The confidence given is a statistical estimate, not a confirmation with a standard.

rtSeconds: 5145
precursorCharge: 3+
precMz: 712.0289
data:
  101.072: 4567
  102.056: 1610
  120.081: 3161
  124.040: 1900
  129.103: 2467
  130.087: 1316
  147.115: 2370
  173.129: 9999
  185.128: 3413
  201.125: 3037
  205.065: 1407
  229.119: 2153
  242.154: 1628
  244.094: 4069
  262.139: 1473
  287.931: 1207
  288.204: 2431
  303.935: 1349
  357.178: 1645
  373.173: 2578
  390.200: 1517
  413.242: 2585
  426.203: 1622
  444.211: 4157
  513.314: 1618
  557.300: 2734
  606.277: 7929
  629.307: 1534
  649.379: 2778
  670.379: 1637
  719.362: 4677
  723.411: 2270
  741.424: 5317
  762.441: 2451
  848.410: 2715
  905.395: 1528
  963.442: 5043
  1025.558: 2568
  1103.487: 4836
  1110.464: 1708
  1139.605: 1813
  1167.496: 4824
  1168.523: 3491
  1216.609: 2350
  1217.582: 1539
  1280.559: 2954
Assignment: SLQDIIAILGM(+15.99)DELSEQDK
Confidence: 99%
Competing matches: none
Precursor mass error: +6.4 ppm
Protein: ATP synthase subunit beta, mitochondrial (ATP2, P00830)
Neutral mass: 2133.065 Da
Residues the ladder does not order: S1-L2, Q3-D4, S15-E16
Peak labels: 147.115 y1, 262.139 y2, 390.200 y3, 606.277 y5, 719.362 y6, 848.410 y7, 963.442 y8, 1110.464 y9, 1167.496 y10, 1280.559 y11, 201.125 b2, 444.211 b4, 557.300 b5, 670.379 b6, 741.424 b7, 129.103 y1-H2O, 130.087 y1-NH3, 373.173 y3-NH3, 1103.487 y10-CH4SO, 426.203 b4-H2O, 723.411 b7-H2O, 173.129 a2, 185.128 int IA, 205.065 int GM(+15.99), 229.119 int DI, 242.154 int LQ, 244.094 int QD, 357.178 int LQD, 413.242 int DIIA, 101.072 Q immonium, 102.056 E immonium

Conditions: The sample material stems from Saccharomyces cerevisiae. The sample: material: mitochondria; genotype: fmp40 deletion; method: Orbitrap Exploris 480, DDA positive mode. Cleavage enzyme: trypsin. Fragmentation type: HCD.